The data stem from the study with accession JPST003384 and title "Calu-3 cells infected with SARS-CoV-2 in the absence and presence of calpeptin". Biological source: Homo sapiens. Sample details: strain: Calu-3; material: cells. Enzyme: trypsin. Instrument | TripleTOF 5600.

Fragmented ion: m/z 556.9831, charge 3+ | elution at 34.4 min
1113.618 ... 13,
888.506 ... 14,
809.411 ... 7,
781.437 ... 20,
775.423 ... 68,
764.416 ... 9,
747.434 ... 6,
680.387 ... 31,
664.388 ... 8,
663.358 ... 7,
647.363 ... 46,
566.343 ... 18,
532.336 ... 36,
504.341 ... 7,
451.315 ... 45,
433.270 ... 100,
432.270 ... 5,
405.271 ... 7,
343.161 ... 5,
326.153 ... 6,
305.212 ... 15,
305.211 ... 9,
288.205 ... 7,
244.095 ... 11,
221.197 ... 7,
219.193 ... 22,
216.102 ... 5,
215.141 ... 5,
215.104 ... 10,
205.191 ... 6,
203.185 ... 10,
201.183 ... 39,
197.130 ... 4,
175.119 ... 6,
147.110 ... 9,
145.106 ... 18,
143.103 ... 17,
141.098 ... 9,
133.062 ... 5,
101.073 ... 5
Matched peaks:
y1 +K[iTRAQ8plex] 451.32
y2 +D 566.34
y3 +N 680.39
y4 +T 781.44
b1 +[iTRAQ8plex]-Q 433.27
b2 +V 532.34
b3 +D 647.36
b4 +Q 775.42
b5 +L 888.51
y3-NH3 663.36
y4-NH3 764.42
a1 405.27
a2 504.34
internal VD 215.10
internal LT 215.14
internal VDQ 343.16
tag ion 305.21
Best match: [iTRAQ8plex]-QVDQLTNDK[iTRAQ8plex] (prob. 99%)
Mods: an iTRAQ 8-plex tag on the N-terminus and an iTRAQ 8-plex tag on K9 | Formula: C57[13C]14H121N19[15N]2O24 | Monoisotopic mass: 1667.9304 Da | Intensity explained: 64% | Backbone bonds with an ion: 8 of 8 | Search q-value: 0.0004 | Precursor neutral mass: 1667.927 Da | Residues whose order the peaks leave open: none